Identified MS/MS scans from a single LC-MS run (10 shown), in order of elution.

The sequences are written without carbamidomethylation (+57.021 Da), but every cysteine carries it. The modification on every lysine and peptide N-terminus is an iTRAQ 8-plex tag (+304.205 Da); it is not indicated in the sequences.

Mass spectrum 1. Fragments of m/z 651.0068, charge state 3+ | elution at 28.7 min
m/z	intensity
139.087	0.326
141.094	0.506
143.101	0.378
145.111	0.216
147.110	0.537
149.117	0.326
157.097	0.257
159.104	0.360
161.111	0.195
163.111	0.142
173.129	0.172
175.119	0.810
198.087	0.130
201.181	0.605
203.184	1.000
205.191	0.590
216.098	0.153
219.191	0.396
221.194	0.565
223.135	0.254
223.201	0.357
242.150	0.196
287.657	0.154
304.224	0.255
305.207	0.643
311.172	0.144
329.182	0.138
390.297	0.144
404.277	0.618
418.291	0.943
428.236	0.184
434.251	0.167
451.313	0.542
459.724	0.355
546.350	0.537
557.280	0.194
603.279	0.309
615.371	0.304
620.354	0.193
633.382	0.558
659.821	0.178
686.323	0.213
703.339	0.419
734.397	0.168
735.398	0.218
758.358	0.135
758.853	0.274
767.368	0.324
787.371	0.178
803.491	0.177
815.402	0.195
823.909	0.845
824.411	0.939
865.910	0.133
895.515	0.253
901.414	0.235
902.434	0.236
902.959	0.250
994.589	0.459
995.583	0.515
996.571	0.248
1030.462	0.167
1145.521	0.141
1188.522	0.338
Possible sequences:
- LQSIGTENTEENRR (99%)
Mods: only the fixed ones | Bond coverage: 10 of 13 | Stretches of unproven order: T6-E7, N8-T9, N12-R13
Peak assignments: y1 = 175.119; y3^2 = 223.135; y4^2 = 287.657; int QSI-H2O = 311.172; int QSI = 329.182; a1 = 390.297; b1 = 418.291; y3-NH3 = 428.236; y7^2 = 459.724; b2 = 546.350; y4-NH3 = 557.280; y10^2 = 603.279; b3-H2O = 615.371; b3 = 633.382; y11^2 = 659.821; y5-NH3 = 686.323; y5 = 703.339; y13-H2O^2 = 758.358; y13-NH3^2 = 758.853; y13^2 = 767.368; y6-NH3 = 787.371; b5 = 803.491; y7-NH3 = 901.414; y8-NH3 = 1030.462; y10-NH3 = 1188.522

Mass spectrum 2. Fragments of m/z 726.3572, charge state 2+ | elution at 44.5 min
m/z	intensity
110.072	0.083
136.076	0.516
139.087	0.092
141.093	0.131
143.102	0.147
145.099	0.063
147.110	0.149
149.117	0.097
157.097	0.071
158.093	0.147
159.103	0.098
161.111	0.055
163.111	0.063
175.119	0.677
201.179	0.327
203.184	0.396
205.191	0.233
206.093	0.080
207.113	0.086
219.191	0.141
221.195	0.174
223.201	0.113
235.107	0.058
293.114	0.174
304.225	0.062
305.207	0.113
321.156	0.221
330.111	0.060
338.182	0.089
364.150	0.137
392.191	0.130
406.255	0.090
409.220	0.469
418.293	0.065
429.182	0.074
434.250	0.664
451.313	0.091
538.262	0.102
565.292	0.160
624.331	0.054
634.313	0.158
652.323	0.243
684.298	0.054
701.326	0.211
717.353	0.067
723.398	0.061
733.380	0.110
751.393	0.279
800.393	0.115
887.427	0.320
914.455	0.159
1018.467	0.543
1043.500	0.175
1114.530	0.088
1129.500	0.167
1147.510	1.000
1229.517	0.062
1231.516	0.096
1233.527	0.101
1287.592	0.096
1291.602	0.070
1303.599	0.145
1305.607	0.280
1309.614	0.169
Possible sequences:
- EMSVYEAYR (99%)
Mods: only the fixed ones | Bond coverage: 8 of 8 | Stretches of unproven order: none
Peak assignments: imm(Y) = 136.076; y1-NH3 = 158.093; y1 = 175.119; int AY-CO = 207.113; int AY = 235.107; int YE = 293.114; y2-NH3 = 321.156; y2 = 338.182; int YEA = 364.150; y3-NH3 = 392.191; a1 = 406.255; y3 = 409.220; b1 = 434.250; y4 = 538.262; b2 = 565.292; a3 = 624.331; b3-H2O = 634.313; b3 = 652.323; y5-NH3 = 684.298; y5 = 701.326; parent-H2O^2 = 717.353; a4 = 723.398; b4-H2O = 733.380; b4 = 751.393; y6 = 800.393; y7 = 887.427; b5 = 914.455; y8 = 1018.467; b6 = 1043.500; b7 = 1114.530

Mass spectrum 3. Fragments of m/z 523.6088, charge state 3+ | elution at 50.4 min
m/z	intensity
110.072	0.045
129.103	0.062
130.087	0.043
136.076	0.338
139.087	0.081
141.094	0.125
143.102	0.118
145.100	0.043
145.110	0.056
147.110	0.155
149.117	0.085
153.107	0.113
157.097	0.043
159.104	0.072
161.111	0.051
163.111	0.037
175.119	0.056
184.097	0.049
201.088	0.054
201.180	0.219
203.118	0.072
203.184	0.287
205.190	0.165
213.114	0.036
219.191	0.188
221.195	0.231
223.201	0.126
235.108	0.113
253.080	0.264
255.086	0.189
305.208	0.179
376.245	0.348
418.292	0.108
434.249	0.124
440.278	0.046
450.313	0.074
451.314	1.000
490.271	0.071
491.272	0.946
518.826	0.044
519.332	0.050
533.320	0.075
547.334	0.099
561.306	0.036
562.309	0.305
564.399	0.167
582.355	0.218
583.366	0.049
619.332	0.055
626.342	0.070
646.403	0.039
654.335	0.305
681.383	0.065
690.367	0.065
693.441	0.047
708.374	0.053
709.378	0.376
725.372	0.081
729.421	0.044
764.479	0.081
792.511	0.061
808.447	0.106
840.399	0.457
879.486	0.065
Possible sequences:
- ADYADFMK (99%)
Mods: only the fixed ones | Bond coverage: 7 of 7 | Stretches of unproven order: none
Peak assignments: imm(Y) = 136.076; int YA = 235.108; cleaved tag = 305.208; b1 = 376.245; y1 = 451.314; b2 = 491.272; y2 = 582.355; a3 = 626.342; b3 = 654.335; b4 = 725.372; y3 = 729.421; b5 = 840.399

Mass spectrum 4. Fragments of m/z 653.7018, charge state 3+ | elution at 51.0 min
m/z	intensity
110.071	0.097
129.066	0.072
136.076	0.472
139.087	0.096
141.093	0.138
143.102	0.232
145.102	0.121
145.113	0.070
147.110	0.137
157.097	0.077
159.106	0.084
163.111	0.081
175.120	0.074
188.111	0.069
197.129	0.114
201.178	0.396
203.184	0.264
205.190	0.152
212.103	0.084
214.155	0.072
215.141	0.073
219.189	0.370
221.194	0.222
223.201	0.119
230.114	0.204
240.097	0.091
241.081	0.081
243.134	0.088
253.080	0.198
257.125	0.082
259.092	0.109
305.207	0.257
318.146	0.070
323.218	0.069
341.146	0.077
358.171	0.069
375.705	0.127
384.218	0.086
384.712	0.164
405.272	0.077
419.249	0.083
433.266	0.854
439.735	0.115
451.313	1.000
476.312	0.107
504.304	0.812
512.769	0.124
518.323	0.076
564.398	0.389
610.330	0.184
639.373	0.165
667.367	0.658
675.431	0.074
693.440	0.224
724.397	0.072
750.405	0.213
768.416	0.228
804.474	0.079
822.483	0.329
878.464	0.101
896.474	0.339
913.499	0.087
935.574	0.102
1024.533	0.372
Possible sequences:
- QAYTQQIEELK (99%)
Mods: only the fixed ones | Bond coverage: 10 of 10 | Stretches of unproven order: none
Peak assignments: imm(Y) = 136.076; int TQ-H2O = 212.103; int TQ = 230.114; int EE-H2O = 241.081; int IE = 243.134; int QQ = 257.125; int EE = 259.092; int TQQ = 358.171; a1 = 405.272; b1 = 433.266; y1 = 451.313; a2 = 476.312; b2 = 504.304; y2 = 564.398; a3 = 639.373; b3 = 667.367; y3-H2O = 675.431; y3 = 693.440; b4-H2O = 750.405; b4 = 768.416; y4-H2O = 804.474; y4 = 822.483; b5-H2O = 878.464; b5 = 896.474; y5 = 935.574; b6 = 1024.533

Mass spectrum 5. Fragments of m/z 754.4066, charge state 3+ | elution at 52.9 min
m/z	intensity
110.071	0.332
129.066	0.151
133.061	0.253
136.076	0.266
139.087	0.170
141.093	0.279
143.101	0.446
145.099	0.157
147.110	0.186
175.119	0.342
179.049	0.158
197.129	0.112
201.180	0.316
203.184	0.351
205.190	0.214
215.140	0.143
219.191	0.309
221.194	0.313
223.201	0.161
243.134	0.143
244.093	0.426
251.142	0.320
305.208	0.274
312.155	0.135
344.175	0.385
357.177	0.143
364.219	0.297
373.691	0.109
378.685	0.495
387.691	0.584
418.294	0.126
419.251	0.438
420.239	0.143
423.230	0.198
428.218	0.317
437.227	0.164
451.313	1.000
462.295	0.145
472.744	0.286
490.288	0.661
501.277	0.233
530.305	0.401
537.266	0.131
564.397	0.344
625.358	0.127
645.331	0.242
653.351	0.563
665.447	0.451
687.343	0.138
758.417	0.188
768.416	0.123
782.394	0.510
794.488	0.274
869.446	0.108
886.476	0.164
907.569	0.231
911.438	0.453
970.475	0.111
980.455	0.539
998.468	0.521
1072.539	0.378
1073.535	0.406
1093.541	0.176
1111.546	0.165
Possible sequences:
- NAYEESLDQLETLK (99%)
Mods: only the fixed ones | Bond coverage: 12 of 13 | Stretches of unproven order: D8-Q9
Peak assignments: imm(Y) = 136.076; cleaved tag = 305.208; int LDQ = 357.177; b1 = 419.251; y1 = 451.313; a2 = 462.295; b2 = 490.288; y2 = 564.397; a3 = 625.358; b3 = 653.351; y3 = 665.447; b4 = 782.394; y4 = 794.488; y5 = 907.569; b5 = 911.438; a6 = 970.475; b6-H2O = 980.455; b6 = 998.468; b7-H2O = 1093.541; b7 = 1111.546

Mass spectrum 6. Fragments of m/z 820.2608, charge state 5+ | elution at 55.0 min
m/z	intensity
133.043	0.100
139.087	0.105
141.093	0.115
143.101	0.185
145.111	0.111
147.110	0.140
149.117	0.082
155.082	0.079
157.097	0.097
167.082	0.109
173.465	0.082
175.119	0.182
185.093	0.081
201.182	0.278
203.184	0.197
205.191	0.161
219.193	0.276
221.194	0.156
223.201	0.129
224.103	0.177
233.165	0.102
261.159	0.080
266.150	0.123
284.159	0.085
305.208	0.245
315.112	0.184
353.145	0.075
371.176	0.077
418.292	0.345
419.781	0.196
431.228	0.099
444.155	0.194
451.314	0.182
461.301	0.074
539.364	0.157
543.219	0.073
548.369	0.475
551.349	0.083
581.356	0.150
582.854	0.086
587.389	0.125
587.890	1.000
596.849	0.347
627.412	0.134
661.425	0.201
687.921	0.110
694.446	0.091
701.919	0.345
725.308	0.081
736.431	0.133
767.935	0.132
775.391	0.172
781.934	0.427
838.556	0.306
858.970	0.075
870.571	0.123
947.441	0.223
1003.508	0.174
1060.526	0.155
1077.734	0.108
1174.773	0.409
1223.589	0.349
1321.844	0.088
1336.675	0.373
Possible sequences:
- TKPPCPICPGCEVAGPSVFIFPPKPK (90%)
Mods: only the fixed ones | Bond coverage: 11 of 25 | Stretches of unproven order: T1-K2, P3-C5, P6-I7, P9-G10, C11-E12, V13-I20, P23-K24
Peak assignments: imm(C(cam)) = 133.043; int PSV-H2O = 266.150; int PSV = 284.159; int CPG = 315.112; int CPI = 371.176; b2^2 = 419.781; int PSVF = 431.228; int PGCE = 444.155; y1 = 451.314; y4^2 = 539.364; int PGCEV = 543.219; y2 = 548.369; y5^2 = 587.890; b5^2 = 596.849; int KPP = 627.412; y6^2 = 661.425; b7^2 = 701.919; int PPCPIC = 725.308; b8^2 = 781.934; b2 = 838.556; b10^2 = 858.970; b12^2 = 1003.508; y5 = 1174.773; y6 = 1321.844

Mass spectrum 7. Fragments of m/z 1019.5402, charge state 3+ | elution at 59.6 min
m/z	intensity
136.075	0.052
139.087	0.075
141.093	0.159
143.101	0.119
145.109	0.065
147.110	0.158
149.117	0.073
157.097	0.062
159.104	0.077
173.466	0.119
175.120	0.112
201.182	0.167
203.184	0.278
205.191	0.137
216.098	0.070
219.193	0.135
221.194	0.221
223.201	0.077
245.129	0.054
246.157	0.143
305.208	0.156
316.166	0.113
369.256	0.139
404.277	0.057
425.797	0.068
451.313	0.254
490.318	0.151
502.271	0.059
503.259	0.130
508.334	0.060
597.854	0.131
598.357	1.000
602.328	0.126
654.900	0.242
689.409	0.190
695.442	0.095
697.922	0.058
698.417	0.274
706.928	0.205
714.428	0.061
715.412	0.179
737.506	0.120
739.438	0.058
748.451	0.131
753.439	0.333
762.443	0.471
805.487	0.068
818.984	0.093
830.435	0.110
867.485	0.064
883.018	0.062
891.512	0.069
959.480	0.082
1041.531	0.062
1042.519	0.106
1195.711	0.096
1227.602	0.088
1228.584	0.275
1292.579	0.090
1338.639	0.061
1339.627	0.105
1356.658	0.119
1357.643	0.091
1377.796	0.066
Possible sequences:
- KLETDISQIQGEM[Oxidation]EDIVQEAR (99%)
Mods: oxidation on M13 | Bond coverage: 16 of 20 | Stretches of unproven order: T4-D5, G11-M13, Q18-E19
Peak assignments: y1 = 175.120; int SQ = 216.098; y2 = 246.157; b1^2 = 369.256; b2^2 = 425.797; b3^2 = 490.318; y4 = 503.259; b5^2 = 598.357; y5 = 602.328; b6^2 = 654.900; b7-H2O^2 = 689.409; b7^2 = 698.417; y6 = 715.412; b1 = 737.506; b8-H2O^2 = 753.439; b8^2 = 762.443; b9^2 = 818.984; y7 = 830.435; b10^2 = 883.018; y8 = 959.480; y9-CH4SO = 1042.519; b5 = 1195.711; y11-CH4SO = 1228.584; y11 = 1292.579; b7-H2O = 1377.796

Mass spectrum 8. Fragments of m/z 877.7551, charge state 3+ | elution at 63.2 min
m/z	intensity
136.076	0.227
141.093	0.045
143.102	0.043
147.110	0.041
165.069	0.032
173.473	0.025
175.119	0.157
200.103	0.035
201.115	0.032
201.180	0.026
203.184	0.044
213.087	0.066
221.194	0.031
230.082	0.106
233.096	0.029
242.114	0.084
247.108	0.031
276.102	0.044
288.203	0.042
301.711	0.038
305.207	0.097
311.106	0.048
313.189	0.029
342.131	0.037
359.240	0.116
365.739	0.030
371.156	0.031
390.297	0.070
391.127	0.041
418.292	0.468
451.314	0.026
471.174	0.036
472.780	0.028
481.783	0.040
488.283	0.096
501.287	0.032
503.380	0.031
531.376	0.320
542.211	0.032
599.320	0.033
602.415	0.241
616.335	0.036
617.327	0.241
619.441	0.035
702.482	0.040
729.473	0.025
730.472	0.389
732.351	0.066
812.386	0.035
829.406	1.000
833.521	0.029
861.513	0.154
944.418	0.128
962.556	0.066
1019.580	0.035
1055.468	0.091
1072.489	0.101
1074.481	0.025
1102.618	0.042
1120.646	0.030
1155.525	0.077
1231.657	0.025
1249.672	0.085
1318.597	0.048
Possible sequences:
- ILAQMTGTEYM[Oxidation]QDPDEEALR (99%)
Mods: oxidation on M11 | Bond coverage: 18 of 19 | Stretches of unproven order: Y10-M11
Peak assignments: imm(Y) = 136.076; y1 = 175.119; int AQ = 200.103; int DP = 213.087; int MT = 233.096; int M[Oxidation]Q = 276.102; y2 = 288.203; int YM[Oxidation] = 311.106; int LAQ = 313.189; int PDE = 342.131; y3 = 359.240; a1 = 390.297; int M[Oxidation]QD = 391.127; b1 = 418.292; int PDEE = 471.174; y4 = 488.283; a2 = 503.380; b2 = 531.376; int PDEEA = 542.211; y5-H2O = 599.320; b3 = 602.415; y5 = 617.327; a4 = 702.482; b4 = 730.472; y6 = 732.351; y7-NH3 = 812.386; y7 = 829.406; a5 = 833.521; b5 = 861.513; y8 = 944.418; b6 = 962.556; b7 = 1019.580; y9-NH3 = 1055.468; y9 = 1072.489; b8-H2O = 1102.618; b8 = 1120.646; y10-CH4SO = 1155.525; b9-H2O = 1231.657; b9 = 1249.672

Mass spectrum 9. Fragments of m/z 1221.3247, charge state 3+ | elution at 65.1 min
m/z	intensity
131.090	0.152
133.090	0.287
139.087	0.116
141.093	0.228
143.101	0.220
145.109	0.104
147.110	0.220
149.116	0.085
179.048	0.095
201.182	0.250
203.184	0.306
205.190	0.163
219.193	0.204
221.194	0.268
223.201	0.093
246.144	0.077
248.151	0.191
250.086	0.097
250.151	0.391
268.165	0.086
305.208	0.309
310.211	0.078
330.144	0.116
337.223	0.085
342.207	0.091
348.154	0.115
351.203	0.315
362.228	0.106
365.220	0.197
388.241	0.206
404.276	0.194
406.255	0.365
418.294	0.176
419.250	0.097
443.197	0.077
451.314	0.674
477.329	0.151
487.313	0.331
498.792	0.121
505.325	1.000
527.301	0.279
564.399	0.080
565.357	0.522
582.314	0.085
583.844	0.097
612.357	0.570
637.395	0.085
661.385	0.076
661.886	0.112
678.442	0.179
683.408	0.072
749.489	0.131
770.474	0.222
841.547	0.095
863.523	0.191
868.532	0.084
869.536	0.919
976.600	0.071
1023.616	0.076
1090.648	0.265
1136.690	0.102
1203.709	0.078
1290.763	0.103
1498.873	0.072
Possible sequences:
- TVPPAVPGITFLSGGQSEEEASINLNAINK (90%)
Mods: only the fixed ones | Bond coverage: 14 of 29 | Stretches of unproven order: P3-A5, P7-G8, T10-A21, S22-I23
Peak assignments: int PAV = 268.165; int VPPA = 365.220; b1 = 406.255; y1 = 451.314; a2 = 477.329; b2-H2O = 487.313; b2 = 505.325; y2 = 565.357; y3 = 678.442; y4 = 749.489; b5 = 770.474; a6 = 841.547; y5 = 863.523; b6 = 869.536; y6 = 976.600; b8 = 1023.616; y7 = 1090.648; b9 = 1136.690; y9 = 1290.763

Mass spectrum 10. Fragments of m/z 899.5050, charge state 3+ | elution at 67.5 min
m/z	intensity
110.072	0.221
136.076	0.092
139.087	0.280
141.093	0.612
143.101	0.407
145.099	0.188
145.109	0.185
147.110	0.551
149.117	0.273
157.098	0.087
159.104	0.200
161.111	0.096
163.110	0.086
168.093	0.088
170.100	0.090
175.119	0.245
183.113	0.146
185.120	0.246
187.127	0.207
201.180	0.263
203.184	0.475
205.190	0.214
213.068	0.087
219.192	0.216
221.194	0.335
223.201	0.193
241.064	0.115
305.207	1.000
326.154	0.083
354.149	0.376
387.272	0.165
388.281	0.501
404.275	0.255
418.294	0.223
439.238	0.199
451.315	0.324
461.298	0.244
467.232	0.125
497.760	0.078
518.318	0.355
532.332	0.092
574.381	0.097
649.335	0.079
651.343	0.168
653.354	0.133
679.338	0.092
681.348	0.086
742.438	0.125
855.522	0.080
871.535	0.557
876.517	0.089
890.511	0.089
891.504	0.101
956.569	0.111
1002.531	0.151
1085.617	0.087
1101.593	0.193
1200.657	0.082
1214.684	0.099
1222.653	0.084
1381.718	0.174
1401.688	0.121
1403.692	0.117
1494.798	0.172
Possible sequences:
- VNPCIGGVILFHETLYQK (99%)
Mods: only the fixed ones | Bond coverage: 12 of 17 | Stretches of unproven order: P3-G6, L10-F11, Y16-Q17
Peak assignments: imm(H) = 110.072; imm(Y) = 136.076; b1 = 404.275; y1 = 451.315; b2 = 518.318; y3 = 742.438; y4 = 855.522; y12^2 = 876.517; y5 = 956.569; b7 = 1002.531; y6 = 1085.617; b8 = 1101.593; b9 = 1214.684; y7 = 1222.653

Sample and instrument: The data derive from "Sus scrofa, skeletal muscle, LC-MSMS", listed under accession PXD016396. The sample analysed here came from Sus scrofa domesticus. Recorded for this sample: run type: fraction series; strain: Duroc x Landrace x Large White crossbred; material: longissimus dorsi skeletal muscle; multiplexed diets: control (1.31% lysine), lysine deficiency (0.83% lysine), lysine rescue, pooled reference; fraction: 10. The digesting enzyme was trypsin. For these measurements the instrument was Orbitrap Fusion and fragmentation was done by HCD.